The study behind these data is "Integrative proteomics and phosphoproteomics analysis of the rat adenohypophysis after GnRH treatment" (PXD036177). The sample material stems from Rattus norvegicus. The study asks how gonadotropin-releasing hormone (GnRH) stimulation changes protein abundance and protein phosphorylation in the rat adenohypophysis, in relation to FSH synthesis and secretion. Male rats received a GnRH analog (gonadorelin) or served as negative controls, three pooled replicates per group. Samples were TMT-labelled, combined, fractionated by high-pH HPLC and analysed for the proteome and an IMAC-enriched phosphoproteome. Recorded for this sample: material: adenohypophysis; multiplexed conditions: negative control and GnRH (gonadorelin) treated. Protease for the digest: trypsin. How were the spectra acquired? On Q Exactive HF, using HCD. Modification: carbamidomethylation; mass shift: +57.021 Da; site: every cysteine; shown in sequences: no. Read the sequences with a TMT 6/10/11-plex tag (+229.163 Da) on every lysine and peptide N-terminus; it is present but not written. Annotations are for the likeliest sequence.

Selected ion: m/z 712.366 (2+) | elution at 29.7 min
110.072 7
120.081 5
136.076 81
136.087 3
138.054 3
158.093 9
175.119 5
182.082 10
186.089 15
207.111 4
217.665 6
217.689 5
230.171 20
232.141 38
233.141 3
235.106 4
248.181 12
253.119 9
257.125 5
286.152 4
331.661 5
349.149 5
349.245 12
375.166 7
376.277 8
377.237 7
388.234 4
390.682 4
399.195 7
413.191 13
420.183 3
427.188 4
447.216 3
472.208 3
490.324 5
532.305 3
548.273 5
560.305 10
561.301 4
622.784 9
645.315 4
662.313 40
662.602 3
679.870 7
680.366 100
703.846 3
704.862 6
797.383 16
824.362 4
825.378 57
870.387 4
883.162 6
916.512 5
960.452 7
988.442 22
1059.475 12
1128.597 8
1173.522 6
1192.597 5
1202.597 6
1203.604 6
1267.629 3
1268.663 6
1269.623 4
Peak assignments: y1+ (175.119), y2+ (232.141), b1+ (377.237), b2+ (490.324), b9+ (1192.597), y1-NH3+ (158.093), b7-CH4SO+ (916.512), b9-CH4SO+ (1128.597), a1+ (349.245), precursor-CH4SO++ (680.366), precursor-NH3++ (703.846), immonium F (120.081), whole tag (230.171)
Leading candidate: FLM(+15.99)GTNAPDGR - fairly confident, 90%
Molecular formula: C58[13C]4H99N16[15N]O19S; Monoisotopic mass: 1422.7128 Da; Bond coverage: 4 of 10; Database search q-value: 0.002; Source protein: Inactive C-alpha-formylglycine-generating enzyme 2 (Sumf2, A6J0P7); Order not shown by the fragments: M3-D9